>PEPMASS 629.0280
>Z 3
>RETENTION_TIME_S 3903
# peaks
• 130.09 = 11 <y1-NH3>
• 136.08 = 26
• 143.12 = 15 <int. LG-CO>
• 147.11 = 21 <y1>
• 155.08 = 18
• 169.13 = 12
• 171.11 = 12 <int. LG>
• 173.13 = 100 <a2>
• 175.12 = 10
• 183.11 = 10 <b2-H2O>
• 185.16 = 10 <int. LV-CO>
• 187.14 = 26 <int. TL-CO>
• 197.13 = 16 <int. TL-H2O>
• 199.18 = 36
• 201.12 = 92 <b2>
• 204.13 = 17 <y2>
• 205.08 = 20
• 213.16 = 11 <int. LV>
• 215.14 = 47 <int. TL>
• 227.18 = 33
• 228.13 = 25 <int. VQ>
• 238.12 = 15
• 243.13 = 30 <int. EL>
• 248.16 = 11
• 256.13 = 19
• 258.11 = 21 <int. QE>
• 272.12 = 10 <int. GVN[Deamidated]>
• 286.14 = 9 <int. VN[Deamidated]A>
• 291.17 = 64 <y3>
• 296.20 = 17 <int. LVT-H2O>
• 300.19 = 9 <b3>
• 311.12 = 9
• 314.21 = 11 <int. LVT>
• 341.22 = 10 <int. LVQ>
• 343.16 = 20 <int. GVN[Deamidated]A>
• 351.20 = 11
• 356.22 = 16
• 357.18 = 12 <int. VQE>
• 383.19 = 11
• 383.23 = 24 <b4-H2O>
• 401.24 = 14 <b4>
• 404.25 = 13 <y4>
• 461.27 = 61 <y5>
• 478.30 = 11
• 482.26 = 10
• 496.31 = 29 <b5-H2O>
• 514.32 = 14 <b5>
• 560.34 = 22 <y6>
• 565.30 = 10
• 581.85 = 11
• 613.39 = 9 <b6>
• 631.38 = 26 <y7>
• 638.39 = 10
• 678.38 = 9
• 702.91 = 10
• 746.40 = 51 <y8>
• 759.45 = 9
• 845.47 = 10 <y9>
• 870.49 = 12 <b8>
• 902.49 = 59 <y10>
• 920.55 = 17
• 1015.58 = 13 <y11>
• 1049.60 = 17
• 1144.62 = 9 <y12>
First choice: SLVTLVQELGVN[Deamidated]AVGISGK
Confidence in the match: 99%
Not ruled out: none found
Mass error: +2.8 ppm
Explained intensity: 73%
Bonds covered: 17 of 18
Protein: Acetylglutamate kinase (argB, C7GEI0)
Residues: 111-129
Protein's organism: Roseburia intestinalis
Measured neutral mass: 1884.062 Da

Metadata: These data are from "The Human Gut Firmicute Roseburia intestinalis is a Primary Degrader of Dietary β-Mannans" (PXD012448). The sample was taken from Roseburia intestinalis L1-82. Protease: trypsin. The mass spectrometer used was Q Exactive, with HCD as the fragmentation method.